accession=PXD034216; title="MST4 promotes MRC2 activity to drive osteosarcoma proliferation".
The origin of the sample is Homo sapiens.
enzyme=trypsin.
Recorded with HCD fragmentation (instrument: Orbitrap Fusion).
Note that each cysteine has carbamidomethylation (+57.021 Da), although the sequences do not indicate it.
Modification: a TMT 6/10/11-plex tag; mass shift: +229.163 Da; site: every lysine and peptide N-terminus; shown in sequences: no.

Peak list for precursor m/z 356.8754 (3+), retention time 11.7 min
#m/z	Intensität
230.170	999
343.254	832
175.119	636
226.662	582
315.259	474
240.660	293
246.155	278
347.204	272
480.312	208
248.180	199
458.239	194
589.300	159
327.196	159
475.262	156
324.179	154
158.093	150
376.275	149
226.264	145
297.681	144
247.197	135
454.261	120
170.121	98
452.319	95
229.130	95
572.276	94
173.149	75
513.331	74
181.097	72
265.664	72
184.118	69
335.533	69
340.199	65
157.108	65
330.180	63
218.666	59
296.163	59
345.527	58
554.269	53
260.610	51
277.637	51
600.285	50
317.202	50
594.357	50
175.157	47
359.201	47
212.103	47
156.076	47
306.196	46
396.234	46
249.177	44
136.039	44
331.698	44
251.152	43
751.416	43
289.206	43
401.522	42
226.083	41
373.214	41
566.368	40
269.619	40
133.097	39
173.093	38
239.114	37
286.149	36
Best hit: IHNQTAR [99%]
Molecular formula: C42[13C]4H78N15[15N]O13
Bonds covered: 6 of 6
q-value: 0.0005
Organism: Homo sapiens
Measured neutral mass: 1067.604 Da
Order taken from the database: none
Annotated peaks:
* 157.108 = y1-18
* 158.093 = y1-17
* 173.093 = internal TA
* 175.119 = y1
* 229.130 = y2-17
* 230.170 = tag ion
* 240.660 = b2(2+)
* 246.155 = y2
* 286.149 = y5-18(2+)
* 297.681 = b3(2+)
* 315.259 = a1
* 330.180 = y3-17
* 343.254 = b1
* 347.204 = y3
* 452.319 = a2
* 458.239 = y4-17
* 475.262 = y4
* 480.312 = b2
* 572.276 = y5-17
* 589.300 = y5
* 594.357 = b3